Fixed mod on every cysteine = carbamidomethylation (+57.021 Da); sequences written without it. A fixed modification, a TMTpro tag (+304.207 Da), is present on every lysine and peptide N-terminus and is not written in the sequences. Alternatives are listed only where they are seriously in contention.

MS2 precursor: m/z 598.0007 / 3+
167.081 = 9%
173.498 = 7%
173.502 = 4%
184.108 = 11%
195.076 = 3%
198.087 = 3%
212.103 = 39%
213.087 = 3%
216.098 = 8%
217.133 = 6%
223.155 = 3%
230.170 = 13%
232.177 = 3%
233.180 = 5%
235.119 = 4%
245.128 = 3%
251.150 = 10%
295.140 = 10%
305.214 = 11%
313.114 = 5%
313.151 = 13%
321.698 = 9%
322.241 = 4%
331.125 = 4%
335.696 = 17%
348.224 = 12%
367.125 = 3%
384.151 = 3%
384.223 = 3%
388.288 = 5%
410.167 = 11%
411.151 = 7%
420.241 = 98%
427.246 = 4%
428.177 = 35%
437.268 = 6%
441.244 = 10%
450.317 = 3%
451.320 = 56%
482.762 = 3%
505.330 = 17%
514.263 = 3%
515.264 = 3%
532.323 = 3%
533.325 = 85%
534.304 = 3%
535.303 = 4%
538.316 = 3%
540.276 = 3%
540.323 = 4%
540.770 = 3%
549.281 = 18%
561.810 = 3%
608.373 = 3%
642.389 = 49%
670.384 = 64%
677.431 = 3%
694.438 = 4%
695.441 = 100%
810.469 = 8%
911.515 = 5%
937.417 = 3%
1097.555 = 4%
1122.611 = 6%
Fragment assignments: 184.108 (PN-CO internal) | 198.087 (NT-H2O internal) | 212.103 (PN internal) | 213.087 (DP internal) | 216.098 (NT internal) | 217.133 (PF-CO internal) | 223.155 (LH-CO internal) | 235.119 (HP internal) | 245.128 (PF internal) | 251.150 (LH internal) | 295.140 (PNT-H2O internal) | 305.214 (whole tag) | 313.114 (NTD-H2O internal) | 313.151 (PNT internal) | 331.125 (NTD internal) | 335.696 (b3++) | 348.224 (y3++) | 384.223 (b4++) | 420.241 (b1) | 428.177 (PNTD internal) | 441.244 (b5++) | 451.320 (y1) | 482.762 (b6-H2O++) | 505.330 (a2) | 533.325 (b2) | 540.276 (b7-H2O++) | 540.770 (b7-NH3++) | 549.281 (b7++) | 561.810 (y7++) | 642.389 (a3) | 670.384 (b3) | 677.431 (y3-H2O) | 695.441 (y3) | 810.469 (y4) | 911.515 (y5) | 1097.555 (b7) | 1122.611 (y7)
Top hit: DLHPNTDPFK (0.99)
Monoisotopic mass: 1790.9812 Da; Precursor mass error: -0.5 ppm; Matched intensity: 85%; Bond coverage: 8 of 9; Protein: Cadherin-13 (Cdh13, F1M7X3); Residues: 640-649; Neutral mass: 1790.980 Da; Residues the ladder does not order: P8-F9

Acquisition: The biological source of the sample is Rattus norvegicus. Sample conditions: material: whole brain. Digested with trypsin. Tandem mass spectra were obtained on Orbitrap Fusion by means of HCD fragmentation.